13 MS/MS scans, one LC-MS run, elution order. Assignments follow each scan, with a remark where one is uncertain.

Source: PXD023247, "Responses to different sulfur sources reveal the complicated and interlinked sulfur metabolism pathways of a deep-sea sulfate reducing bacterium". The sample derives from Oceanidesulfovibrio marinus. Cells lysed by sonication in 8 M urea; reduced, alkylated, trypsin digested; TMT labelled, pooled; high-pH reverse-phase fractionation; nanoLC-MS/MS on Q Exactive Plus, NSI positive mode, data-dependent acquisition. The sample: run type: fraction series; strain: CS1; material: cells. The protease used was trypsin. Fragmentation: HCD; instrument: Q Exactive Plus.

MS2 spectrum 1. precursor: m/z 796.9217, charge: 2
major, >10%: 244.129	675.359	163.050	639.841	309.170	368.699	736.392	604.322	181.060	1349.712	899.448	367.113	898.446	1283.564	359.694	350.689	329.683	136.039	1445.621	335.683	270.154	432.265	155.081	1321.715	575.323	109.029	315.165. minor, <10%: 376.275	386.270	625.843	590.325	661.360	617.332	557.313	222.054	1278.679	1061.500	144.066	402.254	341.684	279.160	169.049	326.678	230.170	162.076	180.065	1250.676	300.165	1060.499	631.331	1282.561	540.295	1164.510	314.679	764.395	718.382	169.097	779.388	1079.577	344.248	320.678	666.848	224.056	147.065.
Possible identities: {"(tmt)-RPAPEGGGQQAAPGA": 0.70}
Peak assignments: 230.170 cleaved tag, 244.129 y3, 315.165 y4, 386.270 b1, 540.295 b9²⁺, 604.322 b10²⁺, 631.331 b11-NH3²⁺, 639.841 b11²⁺, 666.848 b12-NH3²⁺, 675.359 b12²⁺, 1079.577 b9, 1250.676 a11, 1278.679 b11, 1321.715 a12, 1349.712 b12

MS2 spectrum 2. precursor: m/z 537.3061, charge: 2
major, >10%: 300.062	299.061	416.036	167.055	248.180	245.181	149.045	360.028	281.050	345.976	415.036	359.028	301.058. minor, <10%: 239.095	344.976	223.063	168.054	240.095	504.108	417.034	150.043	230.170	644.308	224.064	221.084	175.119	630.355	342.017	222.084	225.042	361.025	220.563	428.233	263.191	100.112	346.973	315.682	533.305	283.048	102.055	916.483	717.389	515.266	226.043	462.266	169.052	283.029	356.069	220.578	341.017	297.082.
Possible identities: no peptide assigned

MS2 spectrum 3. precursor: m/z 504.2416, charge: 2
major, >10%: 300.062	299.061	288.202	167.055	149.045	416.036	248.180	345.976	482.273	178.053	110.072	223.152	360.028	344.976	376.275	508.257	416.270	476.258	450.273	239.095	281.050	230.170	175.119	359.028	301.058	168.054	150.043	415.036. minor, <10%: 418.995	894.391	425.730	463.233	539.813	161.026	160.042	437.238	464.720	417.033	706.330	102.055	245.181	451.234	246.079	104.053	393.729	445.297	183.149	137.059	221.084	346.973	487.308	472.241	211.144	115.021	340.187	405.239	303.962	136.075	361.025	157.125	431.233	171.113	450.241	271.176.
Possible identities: no confident match

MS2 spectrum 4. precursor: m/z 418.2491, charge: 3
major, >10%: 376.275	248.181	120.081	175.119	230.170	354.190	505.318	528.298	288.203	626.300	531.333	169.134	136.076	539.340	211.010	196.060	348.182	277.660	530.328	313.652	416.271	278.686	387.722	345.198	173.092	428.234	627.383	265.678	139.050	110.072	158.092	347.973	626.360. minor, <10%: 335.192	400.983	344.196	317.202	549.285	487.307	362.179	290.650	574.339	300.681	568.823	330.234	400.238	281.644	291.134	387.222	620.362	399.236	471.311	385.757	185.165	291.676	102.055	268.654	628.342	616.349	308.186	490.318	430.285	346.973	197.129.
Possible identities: {"(tmt)-VSFGQEK(tmt)": 0.65}
Peak assignments: 102.055 immonium E, 120.081 immonium F, 230.170 cleaved tag, 308.186 y3-H2O²⁺, 376.275 y1, 416.271 b2, 487.307 y2-H2O, 505.318 y2, 616.349 y3-NH3, 620.362 b4

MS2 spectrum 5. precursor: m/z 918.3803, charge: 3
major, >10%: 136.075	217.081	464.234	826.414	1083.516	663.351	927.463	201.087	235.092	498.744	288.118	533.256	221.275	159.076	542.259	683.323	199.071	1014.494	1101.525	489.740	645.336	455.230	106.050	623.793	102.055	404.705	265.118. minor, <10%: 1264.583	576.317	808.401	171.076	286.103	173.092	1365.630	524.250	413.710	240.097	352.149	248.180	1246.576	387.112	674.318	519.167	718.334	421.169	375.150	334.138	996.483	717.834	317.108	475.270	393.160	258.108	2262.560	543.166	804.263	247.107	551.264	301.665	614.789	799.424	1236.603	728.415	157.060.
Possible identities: {"(tmt)-ASSTSYTSSYTSSSSNDSDSESAES": 0.99}
Peak assignments: 102.055 immonium E, 106.050 y1, 136.075 immonium Y, 159.076 internal-SA, 173.092 internal-AE-CO, 201.087 internal-AE, 217.081 y2-H2O, 235.092 y2, 247.107 internal-YT-H2O, 265.118 internal-YT, 288.118 y3-H2O, 317.108 internal-SND, 334.138 internal-TSY-H2O, 352.149 internal-TSY, 375.150 y4-H2O, 393.160 y4, 475.270 b3, 576.317 b4, 645.336 b5-H2O, 663.351 b5, 808.401 b6-H2O, 826.414 b6, 927.463 b7, 996.483 b8-H2O, 1014.494 b8, 1083.516 b9-H2O, 1101.525 b9, 1246.576 b10-H2O, 1264.583 b10, 1365.630 b11

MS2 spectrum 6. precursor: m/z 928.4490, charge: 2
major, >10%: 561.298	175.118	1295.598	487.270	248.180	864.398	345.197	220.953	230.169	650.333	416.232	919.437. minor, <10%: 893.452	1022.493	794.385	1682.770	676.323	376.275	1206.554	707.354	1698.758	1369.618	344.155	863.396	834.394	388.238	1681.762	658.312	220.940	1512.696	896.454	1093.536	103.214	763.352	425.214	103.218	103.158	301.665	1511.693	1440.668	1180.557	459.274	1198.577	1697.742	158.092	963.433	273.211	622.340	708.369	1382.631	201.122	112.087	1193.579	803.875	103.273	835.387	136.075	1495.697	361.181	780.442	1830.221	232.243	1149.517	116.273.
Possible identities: not identified

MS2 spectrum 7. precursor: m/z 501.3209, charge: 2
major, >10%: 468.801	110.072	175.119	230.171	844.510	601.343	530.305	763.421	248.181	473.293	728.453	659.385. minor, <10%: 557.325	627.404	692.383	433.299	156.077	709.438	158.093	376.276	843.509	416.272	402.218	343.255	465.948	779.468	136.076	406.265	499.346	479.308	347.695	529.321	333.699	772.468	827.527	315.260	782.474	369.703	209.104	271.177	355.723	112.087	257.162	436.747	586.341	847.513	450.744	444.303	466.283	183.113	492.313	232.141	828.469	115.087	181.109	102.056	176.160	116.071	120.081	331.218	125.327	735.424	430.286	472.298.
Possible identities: {"(tmt)-LGVQTVR": 0.70}
Peak assignments: 112.087 immonium R-NH3, 158.093 y1-NH3, 175.119 y1, 230.171 cleaved tag, 257.162 y2-NH3, 315.260 a1, 343.255 b1, 492.313 precursor-H2O²⁺, 499.346 b3, 627.404 b4, 659.385 y6, 728.453 b5, 827.527 b6
Likely also present: (tmt)-LEGYAHAGGGALR (3+, m/z 500.94): 472.298 b2, 529.321 b3, 530.305 y6, 601.343 y7, 692.383 b4, 763.421 b5

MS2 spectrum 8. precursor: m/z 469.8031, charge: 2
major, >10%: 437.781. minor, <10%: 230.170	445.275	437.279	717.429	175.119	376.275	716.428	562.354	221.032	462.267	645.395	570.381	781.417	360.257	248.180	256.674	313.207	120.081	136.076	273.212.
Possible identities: {"(tmt)-LAGVPPR": 0.60}
Peak assignments: 175.119 y1, 230.170 cleaved tag, 570.381 b4

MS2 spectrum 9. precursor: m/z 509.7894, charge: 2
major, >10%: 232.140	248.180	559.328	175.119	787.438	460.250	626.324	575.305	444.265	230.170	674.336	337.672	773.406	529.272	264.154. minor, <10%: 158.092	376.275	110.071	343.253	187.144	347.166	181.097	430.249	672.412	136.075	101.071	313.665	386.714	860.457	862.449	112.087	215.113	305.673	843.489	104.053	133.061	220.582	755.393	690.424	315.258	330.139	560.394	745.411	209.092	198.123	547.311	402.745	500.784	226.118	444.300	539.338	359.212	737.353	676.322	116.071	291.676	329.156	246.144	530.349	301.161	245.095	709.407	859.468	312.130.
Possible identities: {"(tmt)-LTDLDGR": 0.80, "(tmt)-ITDLDGR": 0.15}
Mass alone cannot separate the I and L versions.
Peak assignments (top candidate): 112.087 immonium R-NH3, 158.092 y1-NH3, 175.119 y1, 215.113 y2-NH3, 230.170 cleaved tag, 232.140 y2, 315.258 a1, 329.156 y3-H2O, 330.139 y3-NH3, 343.253 b1, 347.166 y3, 444.300 b2, 460.250 y4, 500.784 precursor-H2O²⁺, 559.328 b3, 672.412 b4, 676.322 y6, 787.438 b5
Likely also present: (tmt)-VDMPTQPPQER (3+, m/z 509.60): 444.265 b2, 529.272 y4, 575.305 b3, 626.324 y5, 773.406 b5

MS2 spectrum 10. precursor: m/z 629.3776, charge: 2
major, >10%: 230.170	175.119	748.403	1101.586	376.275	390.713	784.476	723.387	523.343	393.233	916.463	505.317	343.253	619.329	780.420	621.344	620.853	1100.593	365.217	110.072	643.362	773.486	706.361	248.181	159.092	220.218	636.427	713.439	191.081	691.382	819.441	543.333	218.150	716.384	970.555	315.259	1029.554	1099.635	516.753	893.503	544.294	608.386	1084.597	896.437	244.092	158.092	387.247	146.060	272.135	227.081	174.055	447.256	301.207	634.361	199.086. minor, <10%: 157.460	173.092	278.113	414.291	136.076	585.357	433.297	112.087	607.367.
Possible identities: {"(tmt)-AGNLVNATLR": 0.60}
Peak assignments: 112.087 immonium R-NH3, 158.092 y1-NH3, 175.119 y1, 230.170 cleaved tag, 301.207 b1, 585.357 b4, 620.853 precursor-NH3²⁺, 970.555 b8

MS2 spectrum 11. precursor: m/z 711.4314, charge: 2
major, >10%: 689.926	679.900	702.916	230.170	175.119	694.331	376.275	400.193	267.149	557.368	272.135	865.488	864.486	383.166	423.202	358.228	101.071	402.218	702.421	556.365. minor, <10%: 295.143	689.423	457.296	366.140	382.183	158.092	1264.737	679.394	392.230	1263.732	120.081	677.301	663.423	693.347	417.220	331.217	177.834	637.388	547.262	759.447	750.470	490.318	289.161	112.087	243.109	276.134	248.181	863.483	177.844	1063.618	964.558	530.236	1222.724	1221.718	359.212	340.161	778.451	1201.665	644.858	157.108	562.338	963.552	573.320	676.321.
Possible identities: {"(tmt)-TVTIDSLSK(tmt)": 0.35}
Peak assignments: 230.170 cleaved tag, 331.217 b1, 376.275 y1, 663.423 y4, 702.421 precursor-H2O²⁺, 702.916 precursor-NH3²⁺, 759.447 b5, 778.451 y5

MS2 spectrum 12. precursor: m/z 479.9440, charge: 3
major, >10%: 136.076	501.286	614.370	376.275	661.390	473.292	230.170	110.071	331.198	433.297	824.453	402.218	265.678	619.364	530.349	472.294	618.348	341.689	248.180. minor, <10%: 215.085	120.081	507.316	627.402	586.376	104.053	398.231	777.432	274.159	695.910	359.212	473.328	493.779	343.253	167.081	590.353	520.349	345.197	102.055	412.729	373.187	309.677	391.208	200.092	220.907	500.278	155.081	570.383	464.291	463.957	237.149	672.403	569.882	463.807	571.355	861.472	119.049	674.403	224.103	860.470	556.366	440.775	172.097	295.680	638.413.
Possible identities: no confident match

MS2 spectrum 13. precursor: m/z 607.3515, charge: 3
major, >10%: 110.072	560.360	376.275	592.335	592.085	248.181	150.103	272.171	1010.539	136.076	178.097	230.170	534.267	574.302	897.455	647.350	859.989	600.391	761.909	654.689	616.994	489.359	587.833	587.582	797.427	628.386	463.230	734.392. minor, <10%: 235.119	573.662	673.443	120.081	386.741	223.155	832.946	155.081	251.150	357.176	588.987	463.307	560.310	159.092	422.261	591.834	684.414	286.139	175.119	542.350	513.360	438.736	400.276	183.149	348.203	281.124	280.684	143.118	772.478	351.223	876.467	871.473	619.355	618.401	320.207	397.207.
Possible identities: {"(tmt)-FVEEYLHIPSK(tmt)": 0.90}
Peak assignments: 110.072 immonium H, 120.081 immonium F, 136.076 immonium Y, 223.155 y2-H2O²⁺, 230.170 cleaved tag, 251.150 internal-LH, 272.171 y3-NH3²⁺, 280.684 y3²⁺, 348.203 internal-HIP, 376.275 y1, 463.307 y2, 542.350 y3-H2O, 560.360 y3, 574.302 b7²⁺, 673.443 y4, 734.392 b4, 897.455 b5, 1010.539 b6